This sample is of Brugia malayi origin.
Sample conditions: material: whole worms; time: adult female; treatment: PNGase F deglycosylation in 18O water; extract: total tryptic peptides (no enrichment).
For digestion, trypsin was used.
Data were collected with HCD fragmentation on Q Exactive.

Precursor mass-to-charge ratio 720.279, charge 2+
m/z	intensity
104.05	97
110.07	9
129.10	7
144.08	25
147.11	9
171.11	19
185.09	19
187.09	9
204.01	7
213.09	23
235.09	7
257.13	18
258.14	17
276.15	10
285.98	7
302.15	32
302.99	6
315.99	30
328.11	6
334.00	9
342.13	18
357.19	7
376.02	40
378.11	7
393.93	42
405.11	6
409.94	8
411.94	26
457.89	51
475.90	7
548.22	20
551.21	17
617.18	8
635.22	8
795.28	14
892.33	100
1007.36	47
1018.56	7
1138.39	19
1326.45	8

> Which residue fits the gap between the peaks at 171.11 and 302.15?
gap=131.04; residue=methionine (M); residue mass=131.04

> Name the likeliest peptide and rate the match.
* LGMMDPDEC(cam)DEK - 99%

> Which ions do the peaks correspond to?
- y1, 147.11
- y2, 276.15
- y4, 551.21
- y6, 795.28
- y7, 892.33
- y8, 1007.36
- y9, 1138.39
- y10^2, 635.22
- b2, 171.11
- b3, 302.15
- b5, 548.22
- y1-H2O, 129.10
- y2-H2O, 258.14
- internal DP-CO, 185.09
- internal DP, 213.09
- internal DPD, 328.11
- internal PDE, 342.13
- internal MMD, 378.11
- internal DEC(cam), 405.11
- internal PDEC(cam)D, 617.18
- immonium M, 104.05

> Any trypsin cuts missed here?
Count: 0.

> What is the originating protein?
1-Cys peroxiredoxin (Q9U5A0), residues 124 to 135 (not unique: other genes encoding it, 1).

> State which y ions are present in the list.
y1, y2, y4, y6, y7, y8, y9 and y10.

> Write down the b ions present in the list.
b2, b3 and b5.